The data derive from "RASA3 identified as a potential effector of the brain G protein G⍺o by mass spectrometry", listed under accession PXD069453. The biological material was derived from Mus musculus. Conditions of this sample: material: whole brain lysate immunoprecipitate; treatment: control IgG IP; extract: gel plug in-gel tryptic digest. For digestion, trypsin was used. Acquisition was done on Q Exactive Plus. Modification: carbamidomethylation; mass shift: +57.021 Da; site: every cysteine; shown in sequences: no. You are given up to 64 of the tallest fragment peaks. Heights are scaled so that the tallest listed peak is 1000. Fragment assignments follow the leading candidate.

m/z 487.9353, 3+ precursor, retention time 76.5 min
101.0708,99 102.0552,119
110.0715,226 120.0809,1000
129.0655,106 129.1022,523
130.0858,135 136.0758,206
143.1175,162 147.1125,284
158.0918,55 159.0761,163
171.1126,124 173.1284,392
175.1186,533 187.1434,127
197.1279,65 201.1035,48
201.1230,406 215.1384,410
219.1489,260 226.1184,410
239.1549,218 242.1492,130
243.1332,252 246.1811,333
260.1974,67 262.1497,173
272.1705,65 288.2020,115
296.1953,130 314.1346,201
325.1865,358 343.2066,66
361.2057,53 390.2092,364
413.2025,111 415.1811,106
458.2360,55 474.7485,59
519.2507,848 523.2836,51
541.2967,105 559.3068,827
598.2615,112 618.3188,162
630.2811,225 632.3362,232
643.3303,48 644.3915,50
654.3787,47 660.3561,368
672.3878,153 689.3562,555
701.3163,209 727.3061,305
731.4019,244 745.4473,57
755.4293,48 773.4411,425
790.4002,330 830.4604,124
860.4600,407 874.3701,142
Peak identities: 519.2507 (y4), 559.3068 (b5), 689.3562 (y6), 175.1186 (y1), 773.4411 (b7), 390.2092 (y3), 790.4002 (y7), 731.4019 (prec++), 632.3362 (y5), 262.1497 (y2), 672.3878 (b6), 830.4604 (b8), 102.0552 (immonium E), 541.2967 (b5-H2O), 101.0708 (immonium Q), 745.4473 (a7), 158.0918 (y1-NH3), 644.3915 (a6), 755.4293 (b7-H2O), 654.3787 (b6-H2O)
Ranked matches:
1) KLESTLTGLEQSR (confidence 0.99)
Mods: none | Elemental formula: C61H108N18O23 | Precursor error: +0.4 ppm | Bonds covered: 8 of 12 | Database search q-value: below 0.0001 | Protein: Nesprin-1 (Syne1, Q6ZWR6) | Residues: 1314-1326 | Species: Mus musculus | Precursor neutral mass: 1460.784 Da | Order not fixed by the main ion series: K1-T5